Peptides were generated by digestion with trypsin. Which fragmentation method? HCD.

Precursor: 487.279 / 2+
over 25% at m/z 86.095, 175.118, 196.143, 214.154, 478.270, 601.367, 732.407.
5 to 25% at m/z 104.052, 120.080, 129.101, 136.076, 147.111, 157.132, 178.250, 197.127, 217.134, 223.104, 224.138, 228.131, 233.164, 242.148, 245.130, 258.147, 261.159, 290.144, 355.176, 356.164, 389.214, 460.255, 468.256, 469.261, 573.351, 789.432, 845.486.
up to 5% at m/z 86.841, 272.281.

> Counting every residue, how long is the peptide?
It has 8 residues.

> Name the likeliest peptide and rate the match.
QIMIVVDR, probability 0.99

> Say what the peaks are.
ion	m/z
y6	732.407
prec-18^2	478.270
y5	601.367
a2	214.154
y1	175.118
imm. L/I	86.095
y3	389.214
b2-18	224.138
b3-17	356.164
imm. M	104.052
b2	242.148
int. IM-28	217.134
b3-18	355.176
int. IM	245.130
y7	845.486
y2	290.144
b4-18	468.256

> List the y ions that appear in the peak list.
y1, y2, y3, y5, y6 and y7.

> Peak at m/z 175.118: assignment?
The annotation at m/z 175.118 is y1, which stands for the last residue (R), charge 1+.

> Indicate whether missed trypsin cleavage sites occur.
Missed cleavages: none.